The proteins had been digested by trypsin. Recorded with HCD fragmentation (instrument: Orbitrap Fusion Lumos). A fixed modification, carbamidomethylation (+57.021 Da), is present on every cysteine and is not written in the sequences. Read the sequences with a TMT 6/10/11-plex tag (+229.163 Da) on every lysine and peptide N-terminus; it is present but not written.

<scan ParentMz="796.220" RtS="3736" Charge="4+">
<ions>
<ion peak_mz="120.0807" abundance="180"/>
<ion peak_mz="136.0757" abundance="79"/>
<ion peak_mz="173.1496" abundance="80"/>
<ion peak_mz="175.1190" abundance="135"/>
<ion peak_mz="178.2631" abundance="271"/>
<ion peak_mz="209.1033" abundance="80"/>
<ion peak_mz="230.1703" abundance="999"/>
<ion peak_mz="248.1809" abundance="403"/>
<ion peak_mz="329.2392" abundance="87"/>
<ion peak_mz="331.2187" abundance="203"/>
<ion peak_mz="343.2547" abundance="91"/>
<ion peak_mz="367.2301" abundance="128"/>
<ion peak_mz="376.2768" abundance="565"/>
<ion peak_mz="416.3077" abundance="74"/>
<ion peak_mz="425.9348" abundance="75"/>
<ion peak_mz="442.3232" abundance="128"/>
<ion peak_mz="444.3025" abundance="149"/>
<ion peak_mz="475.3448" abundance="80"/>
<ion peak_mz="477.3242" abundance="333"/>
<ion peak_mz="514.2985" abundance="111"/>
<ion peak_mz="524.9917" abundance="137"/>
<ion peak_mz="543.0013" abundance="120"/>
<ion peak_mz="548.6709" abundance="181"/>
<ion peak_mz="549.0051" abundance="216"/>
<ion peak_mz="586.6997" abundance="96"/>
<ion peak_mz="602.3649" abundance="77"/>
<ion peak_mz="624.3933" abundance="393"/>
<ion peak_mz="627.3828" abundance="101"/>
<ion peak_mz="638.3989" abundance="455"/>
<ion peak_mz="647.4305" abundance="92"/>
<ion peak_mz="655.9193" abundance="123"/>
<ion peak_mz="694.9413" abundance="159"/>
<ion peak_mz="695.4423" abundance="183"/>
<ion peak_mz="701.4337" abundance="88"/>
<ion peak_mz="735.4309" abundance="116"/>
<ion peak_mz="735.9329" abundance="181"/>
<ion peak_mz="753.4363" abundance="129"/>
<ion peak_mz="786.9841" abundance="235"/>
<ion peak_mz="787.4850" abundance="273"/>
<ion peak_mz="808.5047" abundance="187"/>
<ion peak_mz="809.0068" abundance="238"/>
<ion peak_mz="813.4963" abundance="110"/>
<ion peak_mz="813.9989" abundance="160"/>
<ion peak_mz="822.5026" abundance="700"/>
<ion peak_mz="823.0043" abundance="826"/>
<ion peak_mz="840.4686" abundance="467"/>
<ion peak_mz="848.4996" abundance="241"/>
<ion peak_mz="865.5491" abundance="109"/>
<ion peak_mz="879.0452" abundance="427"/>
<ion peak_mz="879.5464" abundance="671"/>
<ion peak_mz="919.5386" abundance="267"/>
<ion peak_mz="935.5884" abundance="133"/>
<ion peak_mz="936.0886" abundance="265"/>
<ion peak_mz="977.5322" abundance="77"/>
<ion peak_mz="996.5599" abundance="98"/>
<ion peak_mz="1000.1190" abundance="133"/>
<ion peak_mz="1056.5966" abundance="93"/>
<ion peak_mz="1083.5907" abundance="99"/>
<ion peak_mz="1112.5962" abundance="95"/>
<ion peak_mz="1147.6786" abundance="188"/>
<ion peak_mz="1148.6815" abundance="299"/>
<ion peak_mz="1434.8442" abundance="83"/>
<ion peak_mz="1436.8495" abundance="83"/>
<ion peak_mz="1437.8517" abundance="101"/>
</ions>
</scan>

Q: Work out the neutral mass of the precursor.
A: (m/z − 1.00728) × 4 = 3180.851 Da.

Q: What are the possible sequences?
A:
1. KKESDLPSAILQTSGVSEFTK	99%

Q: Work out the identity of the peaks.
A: y1 (376.28) | y2 (477.32) | y3 (624.39) | y4 (753.44) | y5 (840.47) | y7 (996.56) | y8 (1083.59) | b5(2+) (638.40) | b5(3+) (425.93) | b6(2+) (694.94) | b8(2+) (786.98) | b8(3+) (524.99) | b9(2+) (822.50) | b9(3+) (548.67) | b10(2+) (879.05) | b11(2+) (935.59) | y4-H2O (735.43) | b9-H2O(2+) (813.50) | F immonium (120.08) | intact tag (230.17) | b9(3+) M+1 (549.01) | b6(2+) M+1 (695.44) | b8(2+) M+1 (787.49) | b9-H2O(2+) M+1 (814.00) | b9(2+) M+1 (823.00) | b10(2+) M+1 (879.55) | b11(2+) M+1 (936.09)
Probable co-eluting peptide: HFLLEQDKPEEQTAHAFVNVLTR [z=4] - y1 (175.12) | b2 (514.30) | y5 (602.36) | b3 (627.38) | y6 (701.43) | y7 (848.50) | y8 (919.54) | y9 (1056.60) | b7 (1112.60)